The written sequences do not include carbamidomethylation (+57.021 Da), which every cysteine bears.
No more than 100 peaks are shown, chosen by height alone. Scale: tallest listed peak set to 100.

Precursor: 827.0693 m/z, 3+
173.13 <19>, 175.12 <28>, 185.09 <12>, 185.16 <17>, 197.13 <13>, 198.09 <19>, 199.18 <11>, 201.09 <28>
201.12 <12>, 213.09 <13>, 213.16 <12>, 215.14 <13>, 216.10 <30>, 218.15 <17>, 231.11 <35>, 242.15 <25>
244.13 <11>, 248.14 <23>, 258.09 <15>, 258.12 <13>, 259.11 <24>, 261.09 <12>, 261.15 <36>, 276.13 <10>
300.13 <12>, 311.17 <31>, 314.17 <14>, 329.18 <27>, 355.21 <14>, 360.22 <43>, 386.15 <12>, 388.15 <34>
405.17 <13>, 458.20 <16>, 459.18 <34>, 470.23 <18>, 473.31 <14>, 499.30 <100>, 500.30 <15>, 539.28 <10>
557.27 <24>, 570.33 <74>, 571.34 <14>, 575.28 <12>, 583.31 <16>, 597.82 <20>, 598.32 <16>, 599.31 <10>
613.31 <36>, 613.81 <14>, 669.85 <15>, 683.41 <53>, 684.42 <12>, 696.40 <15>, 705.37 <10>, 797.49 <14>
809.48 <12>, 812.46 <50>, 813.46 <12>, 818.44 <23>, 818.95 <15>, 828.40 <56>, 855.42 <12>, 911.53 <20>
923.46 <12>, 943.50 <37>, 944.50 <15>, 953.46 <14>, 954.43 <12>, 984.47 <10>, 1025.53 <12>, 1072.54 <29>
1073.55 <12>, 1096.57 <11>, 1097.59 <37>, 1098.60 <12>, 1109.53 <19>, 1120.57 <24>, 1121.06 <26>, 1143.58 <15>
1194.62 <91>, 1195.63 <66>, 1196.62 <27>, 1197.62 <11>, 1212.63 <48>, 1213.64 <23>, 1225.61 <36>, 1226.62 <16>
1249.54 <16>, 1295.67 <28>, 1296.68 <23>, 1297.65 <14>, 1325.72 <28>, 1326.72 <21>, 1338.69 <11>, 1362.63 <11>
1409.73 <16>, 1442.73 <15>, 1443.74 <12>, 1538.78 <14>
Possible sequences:
1. QFEAVYGNQFTPCQLLLDHAK (confidence 90%)
PTMs: only the fixed ones
Formula: C112H167N29O33S
Share of listed intensity explained: 29%
Bonds covered: 12 of 20
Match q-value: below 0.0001
Measured neutral mass: 2478.186 Da
Order not shown by the fragments: Q1-F2, A4-V5, Y6-Q9, P12-Q14, A20-K21
Peaks accounted for:
- 218.15: y2+
- 355.21: y3+
- 470.23: y4+
- 583.31: y5+
- 696.40: y6+
- 809.48: y7+
- 1194.62: y10+
- 597.82: y10++
- 1295.67: y11+
- 1442.73: y12+
- 276.13: b2+
- 405.17: b3+
- 575.28: b5+
- 201.12: y2-NH3+
- 258.12: b2-H2O+
- 259.11: b2-NH3+
- 388.15: b3-NH3+
- 458.20: b4-H2O+
- 459.18: b4-NH3+
- 557.27: b5-H2O+
- 248.14: a2+
- 300.13: int. GNQ
- 386.15: int. PCQ
- 598.32: y10++ M+1
- 1195.63: y10+ M+1
- 1196.62: y10+ M+2
- 1197.62: y10+ M+3
- 1296.68: y11+ M+1
- 1443.74: y12+ M+1

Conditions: The biological material was derived from Sparus aurata. Conditions of this sample: material: skin mucus; treatment: hypoxia. Protease used: trypsin. Acquisition was done on Q Exactive.